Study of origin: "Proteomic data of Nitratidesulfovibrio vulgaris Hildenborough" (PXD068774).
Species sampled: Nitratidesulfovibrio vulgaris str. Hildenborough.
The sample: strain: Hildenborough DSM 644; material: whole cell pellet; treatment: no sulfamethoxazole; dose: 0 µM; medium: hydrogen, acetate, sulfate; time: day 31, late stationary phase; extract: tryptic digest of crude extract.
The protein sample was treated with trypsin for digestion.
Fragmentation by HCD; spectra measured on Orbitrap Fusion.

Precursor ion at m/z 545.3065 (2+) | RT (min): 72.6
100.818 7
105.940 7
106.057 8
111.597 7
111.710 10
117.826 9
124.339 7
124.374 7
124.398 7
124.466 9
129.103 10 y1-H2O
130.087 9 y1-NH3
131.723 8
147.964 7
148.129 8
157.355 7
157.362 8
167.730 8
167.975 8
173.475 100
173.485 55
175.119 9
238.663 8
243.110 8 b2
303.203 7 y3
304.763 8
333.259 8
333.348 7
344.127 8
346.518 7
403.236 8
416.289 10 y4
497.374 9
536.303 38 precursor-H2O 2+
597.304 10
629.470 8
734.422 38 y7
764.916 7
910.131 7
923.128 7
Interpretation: QNLGNFLGVK, probability 90%
Mods: none | Molecular formula: C49H80N14O14 | Theoretical neutral mass: 1088.5978 Da | Error: +0.6 ppm | Intensity explained: 23% | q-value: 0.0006 | Source protein: Lon protease (lon, Q72CE6) | Protein positions: 587-596 | Precursor neutral mass: 1088.598 Da